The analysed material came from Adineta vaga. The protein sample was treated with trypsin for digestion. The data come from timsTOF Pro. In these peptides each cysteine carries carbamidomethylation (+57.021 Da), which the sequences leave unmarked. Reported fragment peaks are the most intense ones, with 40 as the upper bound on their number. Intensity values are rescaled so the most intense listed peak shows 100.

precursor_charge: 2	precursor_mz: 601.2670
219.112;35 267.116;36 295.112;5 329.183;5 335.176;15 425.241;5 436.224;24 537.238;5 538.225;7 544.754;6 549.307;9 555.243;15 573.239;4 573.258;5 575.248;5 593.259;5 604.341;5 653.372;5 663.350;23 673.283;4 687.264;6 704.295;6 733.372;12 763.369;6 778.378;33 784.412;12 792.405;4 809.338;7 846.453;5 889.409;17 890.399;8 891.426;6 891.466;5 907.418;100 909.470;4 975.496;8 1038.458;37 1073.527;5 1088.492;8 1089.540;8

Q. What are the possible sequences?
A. YMEDNLTMGK
ID confidence: high, 99%
Other contenders: none

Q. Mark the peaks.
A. 267.116 -> a2; 295.112 -> b2; 329.183 -> internal NLT; 335.176 -> y3; 436.224 -> y4; 549.307 -> y5; 663.350 -> y6; 778.378 -> y7; 889.409 -> y8-H2O; 890.399 -> y8-NH3; 907.418 -> y8; 1038.458 -> y9

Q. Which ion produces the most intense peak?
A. The annotation at m/z 907.418 is y8, which stands for the last 8 residues (EDNLTMGK), charge 1+.

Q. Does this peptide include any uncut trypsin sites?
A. There are none.

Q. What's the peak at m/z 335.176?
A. The ion y3 gives the peak at m/z 335.176; it corresponds to the last 3 residues (MGK), charge 1+.